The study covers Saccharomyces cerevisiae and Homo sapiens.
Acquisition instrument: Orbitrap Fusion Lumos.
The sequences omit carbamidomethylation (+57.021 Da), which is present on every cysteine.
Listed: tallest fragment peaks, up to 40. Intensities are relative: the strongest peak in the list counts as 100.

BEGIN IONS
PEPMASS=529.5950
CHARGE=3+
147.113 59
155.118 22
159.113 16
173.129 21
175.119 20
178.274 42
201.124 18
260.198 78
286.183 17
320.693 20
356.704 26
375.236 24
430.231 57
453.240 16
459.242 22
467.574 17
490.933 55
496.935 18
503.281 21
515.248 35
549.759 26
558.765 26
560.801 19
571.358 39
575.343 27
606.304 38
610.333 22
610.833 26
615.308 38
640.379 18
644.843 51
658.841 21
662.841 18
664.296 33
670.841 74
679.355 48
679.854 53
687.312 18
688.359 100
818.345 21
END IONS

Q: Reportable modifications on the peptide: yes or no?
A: Yes - phosphorylation on S3.

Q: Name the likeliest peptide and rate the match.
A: LSS[Phospho]VDRHHSVEIK
Estimated confidence: 98%

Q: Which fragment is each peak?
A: [(147.113, "y1"), (173.129, "a2"), (201.124, "b2"), (260.198, "y2"), (356.704, "y6++"), (496.935, "prec-H3PO4+++"), (503.281, "y8++"), (560.801, "y9++"), (575.343, "y5"), (610.333, "y10++"), (610.833, "y10++ isotope"), (615.308, "b11-H3PO4++"), (644.843, "y11-H3PO4++"), (664.296, "b11++"), (688.359, "y12-H3PO4++")]

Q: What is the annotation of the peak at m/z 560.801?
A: Assignment for m/z 560.801: y9++, i.e. the last 9 residues (DRHHSVEIK), charge 2+.

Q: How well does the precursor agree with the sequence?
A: That is an error of +1.1 ppm, since the calculated m/z is 529.5944.

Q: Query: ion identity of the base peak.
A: The ion y12-H3PO4++ gives the peak at m/z 688.359; it corresponds to the last 12 residues (SSVDRHHSVEIK), charge 2+ after loss of phosphoric acid.